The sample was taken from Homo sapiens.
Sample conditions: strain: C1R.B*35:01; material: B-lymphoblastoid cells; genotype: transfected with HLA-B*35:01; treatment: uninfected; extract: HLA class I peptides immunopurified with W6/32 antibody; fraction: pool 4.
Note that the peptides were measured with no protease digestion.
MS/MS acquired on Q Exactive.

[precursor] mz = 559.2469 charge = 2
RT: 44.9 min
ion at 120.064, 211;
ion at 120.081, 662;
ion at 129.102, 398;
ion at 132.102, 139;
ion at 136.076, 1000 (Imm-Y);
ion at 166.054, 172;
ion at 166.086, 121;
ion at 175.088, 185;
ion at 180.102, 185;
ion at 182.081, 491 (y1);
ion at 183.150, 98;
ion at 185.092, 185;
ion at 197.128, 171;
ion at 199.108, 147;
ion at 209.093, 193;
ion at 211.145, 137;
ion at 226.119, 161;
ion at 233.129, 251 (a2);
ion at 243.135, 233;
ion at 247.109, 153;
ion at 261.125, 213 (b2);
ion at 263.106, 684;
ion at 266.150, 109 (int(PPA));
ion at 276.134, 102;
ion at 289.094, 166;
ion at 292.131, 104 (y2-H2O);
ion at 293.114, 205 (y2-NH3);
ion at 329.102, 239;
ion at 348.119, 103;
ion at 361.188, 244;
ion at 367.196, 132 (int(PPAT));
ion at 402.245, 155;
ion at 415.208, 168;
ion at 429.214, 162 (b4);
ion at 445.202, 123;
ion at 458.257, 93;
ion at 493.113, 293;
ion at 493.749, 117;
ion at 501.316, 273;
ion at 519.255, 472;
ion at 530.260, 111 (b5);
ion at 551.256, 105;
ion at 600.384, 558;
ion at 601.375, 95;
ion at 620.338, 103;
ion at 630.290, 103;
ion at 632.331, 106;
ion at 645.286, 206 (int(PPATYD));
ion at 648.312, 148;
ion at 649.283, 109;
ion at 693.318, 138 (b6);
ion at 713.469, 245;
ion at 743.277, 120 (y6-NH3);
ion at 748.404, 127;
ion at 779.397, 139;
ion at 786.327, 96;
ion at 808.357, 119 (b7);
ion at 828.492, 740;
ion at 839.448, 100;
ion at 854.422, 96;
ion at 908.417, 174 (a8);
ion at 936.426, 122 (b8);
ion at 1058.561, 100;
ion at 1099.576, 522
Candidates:
1) YPPATYDQY, probability 0.99
Modifications: none; Formula: C53H68N10O17; Monoisotopic mass: 1116.4764 Da; Bond coverage: 6 of 8; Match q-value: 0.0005; Protein's organism: Homo sapiens; Neutral mass: 1116.479 Da